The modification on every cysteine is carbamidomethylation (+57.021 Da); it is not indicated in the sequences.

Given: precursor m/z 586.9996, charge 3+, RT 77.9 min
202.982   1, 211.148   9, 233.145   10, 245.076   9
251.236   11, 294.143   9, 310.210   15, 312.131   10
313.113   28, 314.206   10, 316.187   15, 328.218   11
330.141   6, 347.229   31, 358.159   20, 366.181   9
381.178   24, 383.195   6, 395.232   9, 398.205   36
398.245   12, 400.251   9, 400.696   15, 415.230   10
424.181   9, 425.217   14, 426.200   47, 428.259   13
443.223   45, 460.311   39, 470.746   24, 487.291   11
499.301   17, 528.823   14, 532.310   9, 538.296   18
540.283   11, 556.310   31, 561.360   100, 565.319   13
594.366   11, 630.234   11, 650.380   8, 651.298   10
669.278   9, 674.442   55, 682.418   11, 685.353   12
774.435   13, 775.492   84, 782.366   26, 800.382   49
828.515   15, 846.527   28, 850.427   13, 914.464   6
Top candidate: QSNILEDLATLTLLSK
Match confidence: 99%
Close rivals: -
Modified residues: none; Precursor error: -0.3 ppm; Cleavages seen: 11 of 15; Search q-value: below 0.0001; Neutral mass: 1757.977 Da; Order not shown by the fragments: Q1-N3, L14-K16
Assignments:
347.229,y3 +LSK
460.311,y4 +L
561.360,y5 +T
674.442,y6 +L
775.492,y7 +T
846.527,y8 +A
330.141,b3 +QSN
443.223,b4 +I
556.310,b5 +L
685.353,b6 +E
800.382,b7 +D
828.515,y8-H2O
528.823,y10-H2O^2
650.380,y12-NH3^2
312.131,b3-H2O
313.113,b3-NH3
425.217,b4-H2O
426.200,b4-NH3
538.296,b5-H2O
782.366,b7-H2O
415.230,a4
245.076,internal ED
314.206,internal LLS
316.187,internal TLT
358.159,internal LED

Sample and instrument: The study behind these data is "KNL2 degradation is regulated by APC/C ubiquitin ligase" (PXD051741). Origin (species): Arabidopsis thaliana. Recorded for this sample: extract: IgG bead affinity purification, in-gel tryptic digest. The proteins had been digested by trypsin. Acquisition was done on maXis.